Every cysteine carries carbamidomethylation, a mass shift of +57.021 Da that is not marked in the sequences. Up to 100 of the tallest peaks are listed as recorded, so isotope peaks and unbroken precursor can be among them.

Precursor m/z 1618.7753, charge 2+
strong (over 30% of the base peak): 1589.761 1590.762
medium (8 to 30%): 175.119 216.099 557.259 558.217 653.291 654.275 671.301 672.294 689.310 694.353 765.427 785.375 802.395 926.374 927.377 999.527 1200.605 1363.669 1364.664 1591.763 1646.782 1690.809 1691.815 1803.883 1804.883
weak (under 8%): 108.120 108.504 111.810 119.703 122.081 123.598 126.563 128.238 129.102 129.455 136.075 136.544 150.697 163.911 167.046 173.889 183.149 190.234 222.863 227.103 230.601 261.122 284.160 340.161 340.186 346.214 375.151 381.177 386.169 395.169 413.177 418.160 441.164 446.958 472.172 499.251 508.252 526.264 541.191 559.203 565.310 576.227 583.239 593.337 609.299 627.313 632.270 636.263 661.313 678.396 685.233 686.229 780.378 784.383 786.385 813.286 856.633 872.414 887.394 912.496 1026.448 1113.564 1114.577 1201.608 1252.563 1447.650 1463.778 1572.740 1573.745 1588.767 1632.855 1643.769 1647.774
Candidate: NTSDASLISFGNPELTPEYSNSFSLNYLR - 99%
PTMs: none
Precursor mass error: +1.6 ppm
Intensity explained: 61%
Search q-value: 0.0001
Measured neutral mass: 3235.536 Da
Peak annotations:
* 136.075 = immonium Y
* 175.119 = y1
* 216.099 = b2
* 227.103 = internal-PE
* 340.186 = internal-PEL
* 375.151 = internal-TSDA
* 418.160 = b4
* 472.172 = b5-NH3
* 558.217 = b6-H2O
* 559.203 = b6-NH3
* 565.310 = y4
* 576.227 = b6
* 661.313 = a7
* 671.301 = b7-H2O
* 678.396 = y5
* 689.310 = b7
* 765.427 = y6
* 784.383 = b8-H2O
* 785.375 = b8-NH3
* 786.385 = b8-NH3 iso1
* 802.395 = b8
* 912.496 = y7
* 999.527 = y8
* 1113.564 = y9
* 1200.605 = y10
* 1201.608 = y10 iso1
* 1363.669 = y11
* 1364.664 = y11 iso1
* 1572.740 = y13-NH3
* 1573.745 = y13-NH3 iso1
* 1589.761 = y13
* 1590.762 = y13 iso1
* 1591.763 = y13 iso2
* 1690.809 = y14
* 1691.815 = y14 iso1
* 1803.883 = y15
* 1804.883 = y15 iso1

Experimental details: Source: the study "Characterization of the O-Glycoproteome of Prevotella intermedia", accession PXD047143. The sample analysed here came from Prevotella intermedia ATCC 25611 = DSM 20706. Sample details: strain: ATCC 25611. The protease here was trypsin. The peptides were measured on Orbitrap Fusion Lumos.